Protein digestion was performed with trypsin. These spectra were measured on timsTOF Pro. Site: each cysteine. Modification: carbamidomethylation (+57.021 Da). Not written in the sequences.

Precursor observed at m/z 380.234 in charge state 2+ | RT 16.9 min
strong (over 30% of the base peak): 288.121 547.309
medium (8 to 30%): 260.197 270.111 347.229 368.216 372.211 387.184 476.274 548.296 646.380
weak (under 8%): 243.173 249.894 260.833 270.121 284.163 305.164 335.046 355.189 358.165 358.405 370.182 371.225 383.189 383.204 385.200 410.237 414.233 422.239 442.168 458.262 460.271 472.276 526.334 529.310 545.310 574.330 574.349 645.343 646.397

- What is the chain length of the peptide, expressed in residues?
  Its length is 7 residues.

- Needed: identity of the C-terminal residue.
  K, that is, lysine.

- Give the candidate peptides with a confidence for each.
  LVAESLK
Assignment confidence: 99%

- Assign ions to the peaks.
  243.17 (y2-NH3) | 260.20 (y2) | 270.11 (int(AES-H2O)) | 288.12 (int(AES)) | 347.23 (y3) | 371.23 (precursor-H2O^2) | 458.26 (y4-H2O) | 476.27 (y4) | 547.31 (y5) | 646.38 (y6)